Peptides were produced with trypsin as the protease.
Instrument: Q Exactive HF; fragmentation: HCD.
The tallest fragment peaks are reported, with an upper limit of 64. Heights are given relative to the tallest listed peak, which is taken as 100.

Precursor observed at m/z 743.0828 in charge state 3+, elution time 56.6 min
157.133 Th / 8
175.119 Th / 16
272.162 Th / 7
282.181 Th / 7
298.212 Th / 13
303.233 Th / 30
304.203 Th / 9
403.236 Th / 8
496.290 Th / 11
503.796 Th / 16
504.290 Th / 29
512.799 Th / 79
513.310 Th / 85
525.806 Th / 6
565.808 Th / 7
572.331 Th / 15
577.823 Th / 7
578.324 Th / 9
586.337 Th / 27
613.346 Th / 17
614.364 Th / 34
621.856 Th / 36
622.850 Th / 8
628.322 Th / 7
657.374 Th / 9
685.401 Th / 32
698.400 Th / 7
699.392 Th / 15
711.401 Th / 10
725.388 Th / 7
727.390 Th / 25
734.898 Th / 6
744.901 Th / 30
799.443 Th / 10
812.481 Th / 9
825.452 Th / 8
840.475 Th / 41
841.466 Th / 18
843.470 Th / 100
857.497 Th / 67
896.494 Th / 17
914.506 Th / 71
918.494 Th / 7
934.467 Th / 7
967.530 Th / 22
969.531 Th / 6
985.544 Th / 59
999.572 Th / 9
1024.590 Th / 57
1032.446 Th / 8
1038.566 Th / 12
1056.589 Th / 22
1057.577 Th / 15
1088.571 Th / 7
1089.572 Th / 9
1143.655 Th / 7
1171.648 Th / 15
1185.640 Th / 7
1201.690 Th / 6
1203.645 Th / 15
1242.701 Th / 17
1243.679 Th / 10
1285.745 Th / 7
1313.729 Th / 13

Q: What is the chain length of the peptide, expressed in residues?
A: Number of residues: 22.

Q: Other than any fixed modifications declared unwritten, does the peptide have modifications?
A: Yes, this peptide has propionylation on K9.

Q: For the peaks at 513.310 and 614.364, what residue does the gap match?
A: The distance between the peaks is 101.054, which fits the residue mass of threonine (T), 101.048.

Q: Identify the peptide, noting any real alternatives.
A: NTGQRAVLK(+56.03)FAAATGATPIAGR, probability 0.90

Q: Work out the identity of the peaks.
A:
y9	843.470
y5	513.310
b9^2	512.799
y10	914.506
y11	985.544
b9	1024.590
b8	840.475
b11^2	621.856
y6	614.364
y7	685.401
b9-NH3^2	504.290
b10^2	586.337
b7	727.390
y11-H2O	967.530
y12	1056.589
y10-H2O	896.494
b11	1242.701
b11-NH3^2	613.346
y1	175.119
b9-H2O^2	503.796
y13	1203.645
b10	1171.648
a7	699.392
internal LK(+56.03)	298.212
b12	1313.729
y12-H2O	1038.566
y5-NH3	496.290
b10-NH3^2 isotope	578.324
b12^2	657.374
a8	812.481
y9-H2O	825.452
internal K(+56.03)FA	403.236
b6	628.322
y13-H2O	1185.640
a12	1285.745
b10-NH3^2	577.823
internal PIA	282.181
y8-NH3	725.388
y19-NH3^2	969.531
b14-NH3^2	734.898

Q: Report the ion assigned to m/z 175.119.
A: m/z: 175.119 | Ion: y1 | Description: the last residue (R), charge 1+